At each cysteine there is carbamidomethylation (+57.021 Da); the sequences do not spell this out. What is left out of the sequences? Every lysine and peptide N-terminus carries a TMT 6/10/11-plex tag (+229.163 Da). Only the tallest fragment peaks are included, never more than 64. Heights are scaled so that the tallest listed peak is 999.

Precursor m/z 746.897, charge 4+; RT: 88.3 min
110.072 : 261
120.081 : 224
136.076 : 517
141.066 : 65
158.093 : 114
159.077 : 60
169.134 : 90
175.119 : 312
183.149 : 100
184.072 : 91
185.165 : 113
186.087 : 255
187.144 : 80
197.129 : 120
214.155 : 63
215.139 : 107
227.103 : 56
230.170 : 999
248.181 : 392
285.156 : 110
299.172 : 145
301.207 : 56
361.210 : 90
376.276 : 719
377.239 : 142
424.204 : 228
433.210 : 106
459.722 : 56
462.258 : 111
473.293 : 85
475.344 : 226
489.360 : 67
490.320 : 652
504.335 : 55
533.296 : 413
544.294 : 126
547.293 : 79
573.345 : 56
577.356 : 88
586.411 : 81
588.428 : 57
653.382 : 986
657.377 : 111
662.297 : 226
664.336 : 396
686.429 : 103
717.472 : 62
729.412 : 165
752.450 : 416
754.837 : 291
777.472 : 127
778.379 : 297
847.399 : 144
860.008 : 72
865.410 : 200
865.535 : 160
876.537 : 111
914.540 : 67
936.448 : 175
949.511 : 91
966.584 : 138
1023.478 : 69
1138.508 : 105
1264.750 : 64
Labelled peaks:
- imm Y, 136.076
- internal-SA-H2O, 141.066
- internal-NA-CO, 158.093
- internal-SA, 159.077
- internal-NA, 186.087
- internal-LT-CO, 187.144
- internal-LT-H2O, 197.129
- internal-LT, 215.139
- intact tag, 230.170
- internal-VGQ, 285.156
- internal-NAL, 299.172
- b1, 361.210
- y1, 376.276
- b2, 462.258
- y2-NH3, 473.293
- y2, 490.320
- b3, 533.296
- y3, 653.382
- b4, 664.336
- y4, 752.450
- b5, 778.379
- b6-H2O, 847.399
- b6, 865.410
- y5, 865.535
- b7, 936.448
- y6, 966.584
- b8, 1023.478
- b9, 1138.508
- y9, 1264.750
Possible peptides:
1. MTAMNSASDNANALVGQLTLVYNK (prob. 99%)
Modified residues: only the fixed ones
Elemental formula: C122[13C]8H216N32[15N]2O41S2
Bond coverage: 16 of 23
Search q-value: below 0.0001
Neutral mass: 2983.559 Da
Residues the ladder does not order: N10-V15, G16-L18
Likely co-fragmented peptide: ELTLLDQPYIRDPNISVAELVK, 4+, precursor 746.93. Ions: y2 475.344, b3 573.345, y3 588.428, b4 686.429, y4 717.472, b6 914.540

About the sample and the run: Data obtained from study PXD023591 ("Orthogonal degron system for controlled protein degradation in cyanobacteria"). The sample analysed here came from Synechococcus elongatus PCC 7942 = FACHB-805. Sample details: strain: PCC 7942; method: TMT labelling, nanoLC-MS/MS Q Exactive HF-X, HCD DDA; mixed conditions: uninduced, 2 h induced, 4 h induced degron system (3 replicates each). Protease used: trypsin.